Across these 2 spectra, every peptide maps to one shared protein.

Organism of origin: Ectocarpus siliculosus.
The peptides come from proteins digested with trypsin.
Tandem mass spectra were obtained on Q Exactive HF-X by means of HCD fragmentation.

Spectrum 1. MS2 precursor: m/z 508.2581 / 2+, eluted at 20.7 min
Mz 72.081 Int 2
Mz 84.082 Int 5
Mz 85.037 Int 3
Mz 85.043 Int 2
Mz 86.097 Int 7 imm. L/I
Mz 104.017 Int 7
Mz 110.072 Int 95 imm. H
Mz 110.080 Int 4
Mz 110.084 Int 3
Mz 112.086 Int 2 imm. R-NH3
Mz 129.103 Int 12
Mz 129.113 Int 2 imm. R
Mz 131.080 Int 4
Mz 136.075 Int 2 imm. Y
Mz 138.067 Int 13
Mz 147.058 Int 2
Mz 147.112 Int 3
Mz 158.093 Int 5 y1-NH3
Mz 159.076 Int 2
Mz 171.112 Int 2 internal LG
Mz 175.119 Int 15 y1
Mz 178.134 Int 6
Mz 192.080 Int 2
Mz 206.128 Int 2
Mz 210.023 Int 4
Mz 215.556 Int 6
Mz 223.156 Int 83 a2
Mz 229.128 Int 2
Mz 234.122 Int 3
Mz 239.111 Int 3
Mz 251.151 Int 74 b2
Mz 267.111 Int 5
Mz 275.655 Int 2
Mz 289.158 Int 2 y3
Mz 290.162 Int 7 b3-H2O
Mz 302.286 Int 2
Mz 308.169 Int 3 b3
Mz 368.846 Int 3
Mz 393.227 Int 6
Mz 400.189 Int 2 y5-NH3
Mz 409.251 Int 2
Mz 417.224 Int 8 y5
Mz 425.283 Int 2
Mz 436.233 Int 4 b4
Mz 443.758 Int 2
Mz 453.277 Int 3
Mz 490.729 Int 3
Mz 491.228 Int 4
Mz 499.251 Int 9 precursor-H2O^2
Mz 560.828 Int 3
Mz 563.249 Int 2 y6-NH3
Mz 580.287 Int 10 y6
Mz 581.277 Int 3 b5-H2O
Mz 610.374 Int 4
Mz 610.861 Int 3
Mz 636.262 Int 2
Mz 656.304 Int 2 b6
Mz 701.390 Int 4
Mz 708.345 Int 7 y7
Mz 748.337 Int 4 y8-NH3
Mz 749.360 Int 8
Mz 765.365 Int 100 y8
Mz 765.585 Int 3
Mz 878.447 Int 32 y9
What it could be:
1) HLGQYGAGGR, 99%

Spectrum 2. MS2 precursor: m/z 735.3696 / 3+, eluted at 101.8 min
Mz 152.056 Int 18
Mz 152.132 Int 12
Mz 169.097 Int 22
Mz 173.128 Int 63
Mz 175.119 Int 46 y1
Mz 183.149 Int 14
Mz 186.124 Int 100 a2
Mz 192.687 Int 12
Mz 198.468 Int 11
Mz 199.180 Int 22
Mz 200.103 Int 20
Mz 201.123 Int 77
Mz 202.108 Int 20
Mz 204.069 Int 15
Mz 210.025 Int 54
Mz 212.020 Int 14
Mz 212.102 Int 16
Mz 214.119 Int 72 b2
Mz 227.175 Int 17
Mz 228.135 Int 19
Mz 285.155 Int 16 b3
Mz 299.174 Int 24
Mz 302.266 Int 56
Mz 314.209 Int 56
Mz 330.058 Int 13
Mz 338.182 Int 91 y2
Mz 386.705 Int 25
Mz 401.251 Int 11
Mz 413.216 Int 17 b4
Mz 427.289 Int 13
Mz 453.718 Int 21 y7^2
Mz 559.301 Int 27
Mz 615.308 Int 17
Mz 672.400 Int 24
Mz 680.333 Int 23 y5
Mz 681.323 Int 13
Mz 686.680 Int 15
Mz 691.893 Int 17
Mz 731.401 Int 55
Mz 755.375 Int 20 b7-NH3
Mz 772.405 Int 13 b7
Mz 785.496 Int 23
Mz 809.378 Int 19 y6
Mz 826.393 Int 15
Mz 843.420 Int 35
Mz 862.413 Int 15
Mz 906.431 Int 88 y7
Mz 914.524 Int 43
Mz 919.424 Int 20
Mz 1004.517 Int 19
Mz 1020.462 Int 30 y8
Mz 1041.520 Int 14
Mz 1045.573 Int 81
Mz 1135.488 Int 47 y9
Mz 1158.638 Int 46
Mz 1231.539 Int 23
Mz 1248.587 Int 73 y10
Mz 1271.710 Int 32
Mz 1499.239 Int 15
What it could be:
1) NVAQVLM[+15.9949]AIIDNPENLDYR, 99%

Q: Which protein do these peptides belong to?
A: NADH dehydrogenase (Ubiquinone) (NDA, D7FUY2).

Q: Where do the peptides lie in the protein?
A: HLGQYGAGGR (24-33), NVAQVLMAIIDNPENLDYR (244-262).

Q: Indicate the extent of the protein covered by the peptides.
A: 8% coverage, from 29 of 376 residues.